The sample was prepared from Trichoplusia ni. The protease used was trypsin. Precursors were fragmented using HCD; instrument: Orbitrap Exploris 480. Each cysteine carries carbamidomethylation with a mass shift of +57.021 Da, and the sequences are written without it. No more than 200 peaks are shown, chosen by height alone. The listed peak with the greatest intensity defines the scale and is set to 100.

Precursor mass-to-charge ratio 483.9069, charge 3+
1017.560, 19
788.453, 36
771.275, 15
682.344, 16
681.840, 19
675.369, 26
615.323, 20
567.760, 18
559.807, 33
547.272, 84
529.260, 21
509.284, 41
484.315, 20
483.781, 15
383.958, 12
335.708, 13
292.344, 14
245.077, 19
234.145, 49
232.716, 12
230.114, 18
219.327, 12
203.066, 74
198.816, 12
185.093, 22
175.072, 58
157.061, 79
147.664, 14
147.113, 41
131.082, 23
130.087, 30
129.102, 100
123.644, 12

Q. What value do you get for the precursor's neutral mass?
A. 1448.699 Da, i.e. (m/z − 1.00728) × 3.

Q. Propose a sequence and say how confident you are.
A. SDETTQLKPSESK
P(correct): 99%

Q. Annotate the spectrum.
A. 147.11 = y1, 234.15 = y2, 547.27 = y5, 675.37 = y6, 788.45 = y7, 1017.56 = y9, 509.28 = y9(2+), 559.81 = y10(2+), 681.84 = y12(2+), 203.07 = b2, 129.10 = y1-H2O, 130.09 = y1-NH3, 529.26 = y5-H2O, 615.32 = y11-H2O(2+), 175.07 = a2, 185.09 = PS internal, 230.11 = TQ internal, 245.08 = DE internal, 682.34 = y12(2+) isotope

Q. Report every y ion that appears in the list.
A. y1, y2, y5, y6, y7, y9, y10 and y12.